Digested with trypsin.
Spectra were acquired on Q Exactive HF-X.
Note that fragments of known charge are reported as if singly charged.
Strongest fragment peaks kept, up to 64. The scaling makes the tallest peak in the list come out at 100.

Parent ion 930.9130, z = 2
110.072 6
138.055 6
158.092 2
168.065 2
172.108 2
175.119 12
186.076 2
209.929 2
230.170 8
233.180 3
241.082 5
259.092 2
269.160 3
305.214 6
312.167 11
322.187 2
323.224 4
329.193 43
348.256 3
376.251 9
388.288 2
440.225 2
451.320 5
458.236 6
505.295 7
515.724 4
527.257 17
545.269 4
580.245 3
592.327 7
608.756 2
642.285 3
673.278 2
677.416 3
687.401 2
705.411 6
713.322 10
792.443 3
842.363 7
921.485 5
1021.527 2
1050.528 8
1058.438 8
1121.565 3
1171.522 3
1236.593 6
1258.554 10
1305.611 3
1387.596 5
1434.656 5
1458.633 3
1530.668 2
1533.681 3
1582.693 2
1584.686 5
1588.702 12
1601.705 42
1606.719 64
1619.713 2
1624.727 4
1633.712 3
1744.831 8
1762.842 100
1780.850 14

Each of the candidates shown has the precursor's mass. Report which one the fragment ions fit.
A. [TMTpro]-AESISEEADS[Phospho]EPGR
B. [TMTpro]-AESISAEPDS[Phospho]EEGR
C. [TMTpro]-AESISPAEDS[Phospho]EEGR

Chosen: A ([TMTpro]-AESISEEADS[Phospho]EPGR). The b and y ions that match come to 12 for A, 6 for B and 6 for C.

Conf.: very high, 99%
Fragment matches: 329.193 [y3], 527.257 [y5-H3PO4], 175.119 [y1], 312.167 [y3-NH3], 1258.554 [y12-H3PO4], 713.322 [y7-H3PO4], 376.251 [b1], 1058.438 [y10-H3PO4], 1050.528 [b7], 505.295 [b2], 592.327 [b3], 842.363 [y8-H3PO4], 705.411 [b4], 1236.593 [b9], 458.236 [y4], 305.214 [whole tag], 921.485 [b6], 241.082 [EE-H2O internal], 1387.596 [y13-H3PO4], 1434.656 [b11-H3PO4], 792.443 [b5], 642.285 [y6-H3PO4], 1121.565 [b8], 348.256 [a1], 1305.611 [b10-H3PO4], 1171.522 [y11-H3PO4], 677.416 [a4], 158.092 [y1-NH3], 440.225 [y4-H2O], 259.092 [EE internal], 687.401 [b4-H2O]